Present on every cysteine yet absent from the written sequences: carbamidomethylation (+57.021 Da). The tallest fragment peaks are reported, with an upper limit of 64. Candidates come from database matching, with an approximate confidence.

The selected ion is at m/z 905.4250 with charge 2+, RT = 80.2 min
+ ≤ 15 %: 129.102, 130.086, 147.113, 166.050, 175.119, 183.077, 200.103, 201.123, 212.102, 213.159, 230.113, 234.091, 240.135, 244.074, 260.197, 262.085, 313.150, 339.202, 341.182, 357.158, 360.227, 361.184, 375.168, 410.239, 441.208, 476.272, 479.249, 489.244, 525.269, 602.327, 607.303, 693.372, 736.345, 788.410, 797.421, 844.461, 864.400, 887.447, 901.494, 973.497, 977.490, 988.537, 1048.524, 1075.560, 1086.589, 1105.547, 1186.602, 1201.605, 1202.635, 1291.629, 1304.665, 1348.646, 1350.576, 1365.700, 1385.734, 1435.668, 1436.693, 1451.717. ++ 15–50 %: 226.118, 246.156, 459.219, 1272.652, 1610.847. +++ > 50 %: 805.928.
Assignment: CTISGWGALQEGAGSTSK, probability 99%
Modified residues: only the fixed ones | Chemical formula: C75H120N22O28S | Share of listed intensity explained: 20% | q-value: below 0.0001 | Protein's organism: Nematostella vectensis | Order not fixed by the main ion series: C1-T2, G12-A13, G14-S17
Identified fragments: 129.102 y1-H2O | 130.086 y1-NH3 | 147.113 y1 | 234.091 a2 | 244.074 b2-H2O | 262.085 b2 | 357.158 b3-H2O | 375.168 b3 | 479.249 y5 | 489.244 y10 2+ | 607.303 y7 | 736.345 y8 | 864.400 y9 | 977.490 y10 | 1048.524 y11 | 1105.547 y12 | 1291.629 y13 | 1348.646 y14 | 1435.668 y15

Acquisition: The sample derives from Nematostella vectensis. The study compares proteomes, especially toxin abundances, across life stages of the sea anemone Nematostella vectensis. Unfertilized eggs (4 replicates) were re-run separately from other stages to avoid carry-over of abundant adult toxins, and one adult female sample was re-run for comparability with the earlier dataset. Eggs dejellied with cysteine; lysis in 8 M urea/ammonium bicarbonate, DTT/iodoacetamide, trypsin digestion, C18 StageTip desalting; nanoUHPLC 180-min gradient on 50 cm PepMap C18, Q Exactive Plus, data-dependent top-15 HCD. Digestion enzyme: trypsin. Spectra were acquired by HCD fragmentation.